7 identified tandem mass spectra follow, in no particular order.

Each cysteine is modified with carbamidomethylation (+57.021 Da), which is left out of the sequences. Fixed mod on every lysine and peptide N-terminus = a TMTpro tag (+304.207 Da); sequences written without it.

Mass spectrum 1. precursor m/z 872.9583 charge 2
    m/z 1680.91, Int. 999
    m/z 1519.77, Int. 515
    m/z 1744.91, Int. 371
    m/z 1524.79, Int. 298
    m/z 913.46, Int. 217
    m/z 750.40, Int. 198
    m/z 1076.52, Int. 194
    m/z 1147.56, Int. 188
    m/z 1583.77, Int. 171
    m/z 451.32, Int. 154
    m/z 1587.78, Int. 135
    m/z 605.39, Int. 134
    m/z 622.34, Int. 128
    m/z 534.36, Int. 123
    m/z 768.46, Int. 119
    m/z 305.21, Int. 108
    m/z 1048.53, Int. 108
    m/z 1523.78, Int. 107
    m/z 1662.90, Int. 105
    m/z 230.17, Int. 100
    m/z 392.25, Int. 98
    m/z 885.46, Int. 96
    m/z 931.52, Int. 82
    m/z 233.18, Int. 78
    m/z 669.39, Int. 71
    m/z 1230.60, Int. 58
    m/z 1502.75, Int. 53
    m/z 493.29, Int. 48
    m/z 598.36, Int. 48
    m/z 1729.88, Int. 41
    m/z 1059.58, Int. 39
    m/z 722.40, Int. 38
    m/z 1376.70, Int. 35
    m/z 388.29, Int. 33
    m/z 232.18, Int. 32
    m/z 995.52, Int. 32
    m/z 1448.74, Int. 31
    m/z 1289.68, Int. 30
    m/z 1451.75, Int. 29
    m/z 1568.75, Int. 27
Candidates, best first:
1. STEQYYAM[Oxidation]K (very strong)
Protein's organism: Python bivittatus; Order not fixed by the main ion series: none
Peak labels:
    m/z 1680.91, Int. 999 <n/a>
    m/z 1519.77, Int. 515 <n/a>
    m/z 1744.91, Int. 371 <prec>
    m/z 1524.79, Int. 298 <n/a>
    m/z 913.46, Int. 217 <b5>
    m/z 750.40, Int. 198 <b4>
    m/z 1076.52, Int. 194 <b6>
    m/z 1147.56, Int. 188 <b7>
    m/z 1583.77, Int. 171 <n/a>
    m/z 451.32, Int. 154 <y1>
    m/z 1587.78, Int. 135 <n/a>
    m/z 605.39, Int. 134 <y3-CH4SO>
    m/z 622.34, Int. 128 <b3>
    m/z 534.36, Int. 123 <y2-CH4SO>
    m/z 768.46, Int. 119 <y4-CH4SO>
    m/z 305.21, Int. 108 <tag ion>
    m/z 1048.53, Int. 108 <a6>
    m/z 1523.78, Int. 107 <n/a>
    m/z 1662.90, Int. 105 <n/a>
    m/z 230.17, Int. 100 <n/a>
    m/z 392.25, Int. 98 <b1>
    m/z 885.46, Int. 96 <a5>
    m/z 931.52, Int. 82 <y5-CH4SO>
    m/z 233.18, Int. 78 <n/a>
    m/z 669.39, Int. 71 <y3>
    m/z 1230.60, Int. 58 <b8-CH4SO>
    m/z 1502.75, Int. 53 <n/a>
    m/z 493.29, Int. 48 <b2>
    m/z 598.36, Int. 48 <y2>
    m/z 1729.88, Int. 41 <n/a>
    m/z 1059.58, Int. 39 <y6-CH4SO>
    m/z 722.40, Int. 38 <a4>
    m/z 1376.70, Int. 35 <n/a>
    m/z 388.29, Int. 33 <n/a>
    m/z 232.18, Int. 32 <n/a>
    m/z 995.52, Int. 32 <y5>
    m/z 1448.74, Int. 31 <n/a>
    m/z 1289.68, Int. 30 <y8-CH4SO>
    m/z 1451.75, Int. 29 <n/a>
    m/z 1568.75, Int. 27 <n/a>

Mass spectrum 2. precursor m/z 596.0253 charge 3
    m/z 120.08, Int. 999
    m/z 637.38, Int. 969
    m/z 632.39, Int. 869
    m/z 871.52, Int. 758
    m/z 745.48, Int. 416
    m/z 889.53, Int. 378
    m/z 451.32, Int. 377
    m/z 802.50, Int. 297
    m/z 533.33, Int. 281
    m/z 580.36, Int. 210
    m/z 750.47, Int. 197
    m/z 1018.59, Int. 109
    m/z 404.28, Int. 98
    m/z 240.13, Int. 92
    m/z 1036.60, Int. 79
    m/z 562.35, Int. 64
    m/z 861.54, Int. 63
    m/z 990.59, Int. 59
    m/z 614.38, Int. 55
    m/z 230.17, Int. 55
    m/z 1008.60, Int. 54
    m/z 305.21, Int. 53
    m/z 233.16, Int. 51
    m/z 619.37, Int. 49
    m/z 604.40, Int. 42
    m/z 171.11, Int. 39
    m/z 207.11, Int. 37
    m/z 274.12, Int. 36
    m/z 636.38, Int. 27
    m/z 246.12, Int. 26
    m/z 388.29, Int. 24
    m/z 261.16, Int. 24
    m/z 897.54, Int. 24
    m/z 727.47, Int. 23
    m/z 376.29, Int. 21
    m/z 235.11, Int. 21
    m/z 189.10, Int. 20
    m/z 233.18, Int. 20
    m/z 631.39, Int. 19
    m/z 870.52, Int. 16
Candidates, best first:
1. LDVQYLADIK (strong)
Protein's organism: Python bivittatus; Order not fixed by the main ion series: L1-D2, Q4-L6, A7-I9
Peak labels:
    m/z 120.08, Int. 999 <n/a>
    m/z 637.38, Int. 969 <n/a>
    m/z 632.39, Int. 869 <b3>
    m/z 871.52, Int. 758 <n/a>
    m/z 745.48, Int. 416 <n/a>
    m/z 889.53, Int. 378 <n/a>
    m/z 451.32, Int. 377 <y1>
    m/z 802.50, Int. 297 <n/a>
    m/z 533.33, Int. 281 <b2>
    m/z 580.36, Int. 210 <n/a>
    m/z 750.47, Int. 197 <y4>
    m/z 1018.59, Int. 109 <b6-H2O>
    m/z 404.28, Int. 98 <n/a>
    m/z 240.13, Int. 92 <n/a>
    m/z 1036.60, Int. 79 <b6>
    m/z 562.35, Int. 64 <n/a>
    m/z 861.54, Int. 63 <n/a>
    m/z 990.59, Int. 59 <n/a>
    m/z 614.38, Int. 55 <b3-H2O>
    m/z 230.17, Int. 55 <n/a>
    m/z 1008.60, Int. 54 <y6-H2O>
    m/z 305.21, Int. 53 <tag ion>
    m/z 233.16, Int. 51 <n/a>
    m/z 619.37, Int. 49 <n/a>
    m/z 604.40, Int. 42 <a3>
    m/z 171.11, Int. 39 <n/a>
    m/z 207.11, Int. 37 <n/a>
    m/z 274.12, Int. 36 <n/a>
    m/z 636.38, Int. 27 <n/a>
    m/z 246.12, Int. 26 <n/a>
    m/z 388.29, Int. 24 <n/a>
    m/z 261.16, Int. 24 <n/a>
    m/z 897.54, Int. 24 <n/a>
    m/z 727.47, Int. 23 <n/a>
    m/z 376.29, Int. 21 <n/a>
    m/z 235.11, Int. 21 <n/a>
    m/z 189.10, Int. 20 <n/a>
    m/z 233.18, Int. 20 <n/a>
    m/z 631.39, Int. 19 <n/a>
    m/z 870.52, Int. 16 <n/a>

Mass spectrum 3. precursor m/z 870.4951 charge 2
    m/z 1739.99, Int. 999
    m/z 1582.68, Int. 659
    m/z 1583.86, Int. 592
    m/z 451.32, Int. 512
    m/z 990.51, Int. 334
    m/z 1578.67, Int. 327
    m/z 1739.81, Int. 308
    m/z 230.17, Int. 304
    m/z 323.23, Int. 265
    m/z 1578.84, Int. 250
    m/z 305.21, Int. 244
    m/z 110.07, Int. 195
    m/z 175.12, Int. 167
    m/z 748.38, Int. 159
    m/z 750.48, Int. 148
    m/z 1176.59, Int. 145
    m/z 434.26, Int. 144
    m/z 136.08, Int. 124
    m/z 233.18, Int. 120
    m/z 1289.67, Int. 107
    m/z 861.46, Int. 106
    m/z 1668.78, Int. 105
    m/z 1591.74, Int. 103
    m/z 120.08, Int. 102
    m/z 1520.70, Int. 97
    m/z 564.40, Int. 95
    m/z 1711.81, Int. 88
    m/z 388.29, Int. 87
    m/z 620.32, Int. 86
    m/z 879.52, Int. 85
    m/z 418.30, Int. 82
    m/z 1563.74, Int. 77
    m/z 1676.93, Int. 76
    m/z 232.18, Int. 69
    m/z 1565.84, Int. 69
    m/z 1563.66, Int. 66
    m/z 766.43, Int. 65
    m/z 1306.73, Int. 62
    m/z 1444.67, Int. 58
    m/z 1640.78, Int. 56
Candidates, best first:
1. EGEQLEWLK (very strong)
Protein's organism: Python bivittatus; Order not fixed by the main ion series: G2-E3
Peak labels:
    m/z 1739.99, Int. 999 <prec>
    m/z 1582.68, Int. 659 <n/a>
    m/z 1583.86, Int. 592 <n/a>
    m/z 451.32, Int. 512 <y1>
    m/z 990.51, Int. 334 <b6>
    m/z 1578.67, Int. 327 <n/a>
    m/z 1739.81, Int. 308 <n/a>
    m/z 230.17, Int. 304 <n/a>
    m/z 323.23, Int. 265 <n/a>
    m/z 1578.84, Int. 250 <n/a>
    m/z 305.21, Int. 244 <tag ion>
    m/z 110.07, Int. 195 <n/a>
    m/z 175.12, Int. 167 <n/a>
    m/z 748.38, Int. 159 <b4>
    m/z 750.48, Int. 148 <y3>
    m/z 1176.59, Int. 145 <b7>
    m/z 434.26, Int. 144 <b1>
    m/z 136.08, Int. 124 <n/a>
    m/z 233.18, Int. 120 <n/a>
    m/z 1289.67, Int. 107 <b8>
    m/z 861.46, Int. 106 <b5>
    m/z 1668.78, Int. 105 <n/a>
    m/z 1591.74, Int. 103 <n/a>
    m/z 120.08, Int. 102 <n/a>
    m/z 1520.70, Int. 97 <n/a>
    m/z 564.40, Int. 95 <y2>
    m/z 1711.81, Int. 88 <n/a>
    m/z 388.29, Int. 87 <n/a>
    m/z 620.32, Int. 86 <b3>
    m/z 879.52, Int. 85 <y4>
    m/z 418.30, Int. 82 <n/a>
    m/z 1563.74, Int. 77 <n/a>
    m/z 1676.93, Int. 76 <n/a>
    m/z 232.18, Int. 69 <n/a>
    m/z 1565.84, Int. 69 <n/a>
    m/z 1563.66, Int. 66 <n/a>
    m/z 766.43, Int. 65 <n/a>
    m/z 1306.73, Int. 62 <y8>
    m/z 1444.67, Int. 58 <n/a>
    m/z 1640.78, Int. 56 <n/a>

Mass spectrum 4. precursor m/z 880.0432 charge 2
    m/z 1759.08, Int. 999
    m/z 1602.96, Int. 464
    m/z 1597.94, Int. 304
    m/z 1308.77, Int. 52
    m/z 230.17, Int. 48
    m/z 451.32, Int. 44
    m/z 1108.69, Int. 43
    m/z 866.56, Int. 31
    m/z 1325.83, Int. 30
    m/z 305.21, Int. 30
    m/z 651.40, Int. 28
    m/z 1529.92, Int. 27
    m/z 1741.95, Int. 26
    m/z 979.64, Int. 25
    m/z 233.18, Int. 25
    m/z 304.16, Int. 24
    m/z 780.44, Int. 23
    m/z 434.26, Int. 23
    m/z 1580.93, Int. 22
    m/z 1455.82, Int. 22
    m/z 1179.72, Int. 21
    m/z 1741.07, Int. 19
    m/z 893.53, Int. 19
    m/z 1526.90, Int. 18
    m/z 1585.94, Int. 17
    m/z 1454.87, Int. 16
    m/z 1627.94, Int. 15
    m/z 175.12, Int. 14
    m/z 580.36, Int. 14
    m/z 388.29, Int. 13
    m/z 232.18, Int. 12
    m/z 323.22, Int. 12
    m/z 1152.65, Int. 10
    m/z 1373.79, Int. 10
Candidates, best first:
1. EKIEAEK (strong)
Protein's organism: Python bivittatus; Order not fixed by the main ion series: none
Peak labels:
    m/z 1759.08, Int. 999 <prec>
    m/z 1602.96, Int. 464 <n/a>
    m/z 1597.94, Int. 304 <n/a>
    m/z 1308.77, Int. 52 <b6>
    m/z 230.17, Int. 48 <n/a>
    m/z 451.32, Int. 44 <y1>
    m/z 1108.69, Int. 43 <b4>
    m/z 866.56, Int. 31 <b2>
    m/z 1325.83, Int. 30 <y6>
    m/z 305.21, Int. 30 <tag ion>
    m/z 651.40, Int. 28 <y3>
    m/z 1529.92, Int. 27 <n/a>
    m/z 1741.95, Int. 26 <n/a>
    m/z 979.64, Int. 25 <b3>
    m/z 233.18, Int. 25 <n/a>
    m/z 304.16, Int. 24 <n/a>
    m/z 780.44, Int. 23 <y4>
    m/z 434.26, Int. 23 <b1>
    m/z 1580.93, Int. 22 <n/a>
    m/z 1455.82, Int. 22 <n/a>
    m/z 1179.72, Int. 21 <b5>
    m/z 1741.07, Int. 19 <n/a>
    m/z 893.53, Int. 19 <y5>
    m/z 1526.90, Int. 18 <n/a>
    m/z 1585.94, Int. 17 <n/a>
    m/z 1454.87, Int. 16 <n/a>
    m/z 1627.94, Int. 15 <n/a>
    m/z 175.12, Int. 14 <n/a>
    m/z 580.36, Int. 14 <y2>
    m/z 388.29, Int. 13 <n/a>
    m/z 232.18, Int. 12 <n/a>
    m/z 323.22, Int. 12 <n/a>
    m/z 1152.65, Int. 10 <n/a>
    m/z 1373.79, Int. 10 <n/a>

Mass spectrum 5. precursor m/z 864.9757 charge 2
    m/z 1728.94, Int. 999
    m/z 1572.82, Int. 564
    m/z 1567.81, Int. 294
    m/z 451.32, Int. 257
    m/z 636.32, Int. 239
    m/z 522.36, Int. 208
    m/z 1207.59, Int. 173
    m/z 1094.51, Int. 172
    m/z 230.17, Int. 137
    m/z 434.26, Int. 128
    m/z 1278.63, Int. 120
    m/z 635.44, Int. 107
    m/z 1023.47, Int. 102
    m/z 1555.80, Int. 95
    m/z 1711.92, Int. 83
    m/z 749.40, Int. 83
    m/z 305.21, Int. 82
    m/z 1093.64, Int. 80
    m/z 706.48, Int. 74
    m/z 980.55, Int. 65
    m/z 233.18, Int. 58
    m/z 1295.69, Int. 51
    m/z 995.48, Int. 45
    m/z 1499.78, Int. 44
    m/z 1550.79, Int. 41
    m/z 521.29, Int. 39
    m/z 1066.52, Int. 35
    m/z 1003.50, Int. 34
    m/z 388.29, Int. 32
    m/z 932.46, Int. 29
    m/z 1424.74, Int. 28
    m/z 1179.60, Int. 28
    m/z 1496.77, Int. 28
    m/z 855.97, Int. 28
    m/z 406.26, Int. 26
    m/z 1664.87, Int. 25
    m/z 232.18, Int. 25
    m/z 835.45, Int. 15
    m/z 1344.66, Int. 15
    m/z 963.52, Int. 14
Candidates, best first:
1. ESDLNCALAK (very strong)
Protein's organism: Python bivittatus; Order not fixed by the main ion series: N5-C6
Peak labels:
    m/z 1728.94, Int. 999 <prec>
    m/z 1572.82, Int. 564 <n/a>
    m/z 1567.81, Int. 294 <n/a>
    m/z 451.32, Int. 257 <y1>
    m/z 636.32, Int. 239 <b3>
    m/z 522.36, Int. 208 <y2>
    m/z 1207.59, Int. 173 <b8>
    m/z 1094.51, Int. 172 <b7>
    m/z 230.17, Int. 137 <n/a>
    m/z 434.26, Int. 128 <b1>
    m/z 1278.63, Int. 120 <b9>
    m/z 635.44, Int. 107 <y3>
    m/z 1023.47, Int. 102 <b6>
    m/z 1555.80, Int. 95 <n/a>
    m/z 1711.92, Int. 83 <n/a>
    m/z 749.40, Int. 83 <b4>
    m/z 305.21, Int. 82 <tag ion>
    m/z 1093.64, Int. 80 <y7>
    m/z 706.48, Int. 74 <y4>
    m/z 980.55, Int. 65 <y6>
    m/z 233.18, Int. 58 <n/a>
    m/z 1295.69, Int. 51 <y9>
    m/z 995.48, Int. 45 <a6>
    m/z 1499.78, Int. 44 <n/a>
    m/z 1550.79, Int. 41 <n/a>
    m/z 521.29, Int. 39 <b2>
    m/z 1066.52, Int. 35 <a7>
    m/z 1003.50, Int. 34 <n/a>
    m/z 388.29, Int. 32 <n/a>
    m/z 932.46, Int. 29 <n/a>
    m/z 1424.74, Int. 28 <n/a>
    m/z 1179.60, Int. 28 <a8>
    m/z 1496.77, Int. 28 <n/a>
    m/z 855.97, Int. 28 <prec-H2O++>
    m/z 406.26, Int. 26 <a1>
    m/z 1664.87, Int. 25 <n/a>
    m/z 232.18, Int. 25 <n/a>
    m/z 835.45, Int. 15 <n/a>
    m/z 1344.66, Int. 15 <n/a>
    m/z 963.52, Int. 14 <y6-NH3>

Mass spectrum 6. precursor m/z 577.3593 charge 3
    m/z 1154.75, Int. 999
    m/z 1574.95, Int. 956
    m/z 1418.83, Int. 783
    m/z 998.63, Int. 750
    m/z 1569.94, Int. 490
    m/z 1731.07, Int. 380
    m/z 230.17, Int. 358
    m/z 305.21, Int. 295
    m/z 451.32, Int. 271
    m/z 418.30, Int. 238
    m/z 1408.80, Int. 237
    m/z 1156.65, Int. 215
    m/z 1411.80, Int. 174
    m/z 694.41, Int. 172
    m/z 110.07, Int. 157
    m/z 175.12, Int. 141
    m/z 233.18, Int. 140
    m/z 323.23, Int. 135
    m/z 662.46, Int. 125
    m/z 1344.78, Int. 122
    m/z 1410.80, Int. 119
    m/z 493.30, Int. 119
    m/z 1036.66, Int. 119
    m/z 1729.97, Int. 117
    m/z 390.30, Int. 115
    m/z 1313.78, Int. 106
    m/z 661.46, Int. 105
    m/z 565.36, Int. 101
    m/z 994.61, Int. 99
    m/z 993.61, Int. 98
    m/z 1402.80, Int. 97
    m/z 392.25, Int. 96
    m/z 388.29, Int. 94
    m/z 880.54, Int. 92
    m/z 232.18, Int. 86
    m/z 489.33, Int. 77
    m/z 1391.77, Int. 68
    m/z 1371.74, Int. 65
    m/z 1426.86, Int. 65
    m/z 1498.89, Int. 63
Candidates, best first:
1. IAKDEGGK (strong)
Protein's organism: Python bivittatus; Order not fixed by the main ion series: K3-D4
Peak labels:
    m/z 1154.75, Int. 999 <n/a>
    m/z 1574.95, Int. 956 <n/a>
    m/z 1418.83, Int. 783 <n/a>
    m/z 998.63, Int. 750 <n/a>
    m/z 1569.94, Int. 490 <n/a>
    m/z 1731.07, Int. 380 <n/a>
    m/z 230.17, Int. 358 <n/a>
    m/z 305.21, Int. 295 <tag ion>
    m/z 451.32, Int. 271 <y1>
    m/z 418.30, Int. 238 <b1>
    m/z 1408.80, Int. 237 <n/a>
    m/z 1156.65, Int. 215 <n/a>
    m/z 1411.80, Int. 174 <n/a>
    m/z 694.41, Int. 172 <y4>
    m/z 110.07, Int. 157 <n/a>
    m/z 175.12, Int. 141 <n/a>
    m/z 233.18, Int. 140 <n/a>
    m/z 323.23, Int. 135 <n/a>
    m/z 662.46, Int. 125 <n/a>
    m/z 1344.78, Int. 122 <n/a>
    m/z 1410.80, Int. 119 <n/a>
    m/z 493.30, Int. 119 <n/a>
    m/z 1036.66, Int. 119 <b4>
    m/z 1729.97, Int. 117 <n/a>
    m/z 390.30, Int. 115 <a1>
    m/z 1313.78, Int. 106 <n/a>
    m/z 661.46, Int. 105 <n/a>
    m/z 565.36, Int. 101 <y3>
    m/z 994.61, Int. 99 <n/a>
    m/z 993.61, Int. 98 <n/a>
    m/z 1402.80, Int. 97 <n/a>
    m/z 392.25, Int. 96 <n/a>
    m/z 388.29, Int. 94 <n/a>
    m/z 880.54, Int. 92 <n/a>
    m/z 232.18, Int. 86 <n/a>
    m/z 489.33, Int. 77 <b2>
    m/z 1391.77, Int. 68 <n/a>
    m/z 1371.74, Int. 65 <n/a>
    m/z 1426.86, Int. 65 <n/a>
    m/z 1498.89, Int. 63 <n/a>

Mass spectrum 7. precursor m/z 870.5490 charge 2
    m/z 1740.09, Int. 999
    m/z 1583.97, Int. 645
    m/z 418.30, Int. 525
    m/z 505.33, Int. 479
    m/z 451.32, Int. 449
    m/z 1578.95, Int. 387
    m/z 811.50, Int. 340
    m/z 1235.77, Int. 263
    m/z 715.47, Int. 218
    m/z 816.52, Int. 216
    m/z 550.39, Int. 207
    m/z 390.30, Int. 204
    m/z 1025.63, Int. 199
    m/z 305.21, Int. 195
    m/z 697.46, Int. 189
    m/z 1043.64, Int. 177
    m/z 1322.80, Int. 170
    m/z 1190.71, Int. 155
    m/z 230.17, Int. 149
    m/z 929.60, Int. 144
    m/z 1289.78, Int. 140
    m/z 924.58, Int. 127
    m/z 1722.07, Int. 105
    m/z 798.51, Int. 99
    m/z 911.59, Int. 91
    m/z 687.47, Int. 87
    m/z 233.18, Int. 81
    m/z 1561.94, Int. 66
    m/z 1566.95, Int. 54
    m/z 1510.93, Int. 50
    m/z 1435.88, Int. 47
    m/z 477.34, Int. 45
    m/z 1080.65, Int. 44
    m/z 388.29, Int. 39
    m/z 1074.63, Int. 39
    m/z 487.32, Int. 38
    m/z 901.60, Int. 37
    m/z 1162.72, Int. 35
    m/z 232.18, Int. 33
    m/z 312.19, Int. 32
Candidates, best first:
1. LSPITINFVK (very strong)
Protein's organism: Python bivittatus; Order not fixed by the main ion series: P3-I4
Peak labels:
    m/z 1740.09, Int. 999 <prec>
    m/z 1583.97, Int. 645 <n/a>
    m/z 418.30, Int. 525 <b1>
    m/z 505.33, Int. 479 <b2>
    m/z 451.32, Int. 449 <y1>
    m/z 1578.95, Int. 387 <n/a>
    m/z 811.50, Int. 340 <y4>
    m/z 1235.77, Int. 263 <y8>
    m/z 715.47, Int. 218 <b4>
    m/z 816.52, Int. 216 <b5>
    m/z 550.39, Int. 207 <y2>
    m/z 390.30, Int. 204 <a1>
    m/z 1025.63, Int. 199 <y6>
    m/z 305.21, Int. 195 <tag ion>
    m/z 697.46, Int. 189 <y3>
    m/z 1043.64, Int. 177 <b7>
    m/z 1322.80, Int. 170 <y9>
    m/z 1190.71, Int. 155 <b8>
    m/z 230.17, Int. 149 <n/a>
    m/z 929.60, Int. 144 <b6>
    m/z 1289.78, Int. 140 <b9>
    m/z 924.58, Int. 127 <y5>
    m/z 1722.07, Int. 105 <n/a>
    m/z 798.51, Int. 99 <b5-H2O>
    m/z 911.59, Int. 91 <b6-H2O>
    m/z 687.47, Int. 87 <a4>
    m/z 233.18, Int. 81 <n/a>
    m/z 1561.94, Int. 66 <n/a>
    m/z 1566.95, Int. 54 <n/a>
    m/z 1510.93, Int. 50 <n/a>
    m/z 1435.88, Int. 47 <n/a>
    m/z 477.34, Int. 45 <a2>
    m/z 1080.65, Int. 44 <n/a>
    m/z 388.29, Int. 39 <n/a>
    m/z 1074.63, Int. 39 <n/a>
    m/z 487.32, Int. 38 <b2-H2O>
    m/z 901.60, Int. 37 <a6>
    m/z 1162.72, Int. 35 <a8>
    m/z 232.18, Int. 33 <n/a>
    m/z 312.19, Int. 32 <int(PIT)>

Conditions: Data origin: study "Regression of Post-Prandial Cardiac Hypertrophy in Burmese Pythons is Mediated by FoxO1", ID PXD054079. The origin of the sample is Python bivittatus. Proteins were digested with trypsin. MS/MS acquired on Q Exactive HF-X. Fragment m/z values are singly charged equivalents where a charge could be assigned, and as recorded otherwise.